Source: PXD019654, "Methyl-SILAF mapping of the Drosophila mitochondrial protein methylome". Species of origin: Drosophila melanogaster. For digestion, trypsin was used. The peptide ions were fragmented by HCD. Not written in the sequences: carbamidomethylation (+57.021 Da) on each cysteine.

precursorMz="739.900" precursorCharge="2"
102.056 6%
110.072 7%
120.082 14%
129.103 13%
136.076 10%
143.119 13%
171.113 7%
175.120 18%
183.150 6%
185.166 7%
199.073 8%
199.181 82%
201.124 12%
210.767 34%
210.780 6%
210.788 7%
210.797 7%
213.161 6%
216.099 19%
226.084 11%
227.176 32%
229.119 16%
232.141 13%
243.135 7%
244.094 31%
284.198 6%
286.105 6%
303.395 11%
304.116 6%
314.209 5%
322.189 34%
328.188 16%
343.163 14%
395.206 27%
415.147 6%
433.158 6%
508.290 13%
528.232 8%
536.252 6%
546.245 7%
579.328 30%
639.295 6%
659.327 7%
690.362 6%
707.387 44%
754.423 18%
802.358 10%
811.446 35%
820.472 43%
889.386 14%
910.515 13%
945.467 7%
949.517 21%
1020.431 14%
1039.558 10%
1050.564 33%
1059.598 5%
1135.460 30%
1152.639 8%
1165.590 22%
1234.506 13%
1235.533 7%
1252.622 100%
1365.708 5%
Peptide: LLSDTEIQAIYGR
Reliability: 99%
Alternative assignments: none close
Calculated monoisotopic mass: 1477.7777 Da
Share of listed intensity explained: 52%
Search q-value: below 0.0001
Protein match: 5'-nucleotidase domain-containing protein 1 (Nt5a, Q961B3)
Species: Drosophila melanogaster
Residues the ladder does not order: none
Labelled peaks: 102.056 imm E; 136.076 imm Y; 175.120 y1; 199.181 a2; 201.124 int LS; 227.176 b2; 232.141 y2; 243.135 int EI; 286.105 int SDT-H2O; 304.116 int SDT; 314.209 b3; 395.206 y3; 433.158 int SDTE; 508.290 y4; 579.328 y5; 659.327 b6; 690.362 y6-NH3; 707.387 y6; 820.472 y7; 949.517 y8; 1050.564 y9; 1165.590 y10; 1252.622 y11; 1365.708 y12
Apparently also in the isolation window: DLVLEVGPGPGGITR/2 at m/z 740.42, with 229.119 b2; 328.188 b3; 754.423 y8; 811.446 y9; 910.515 y10; 1039.558 y11; 1152.639 y12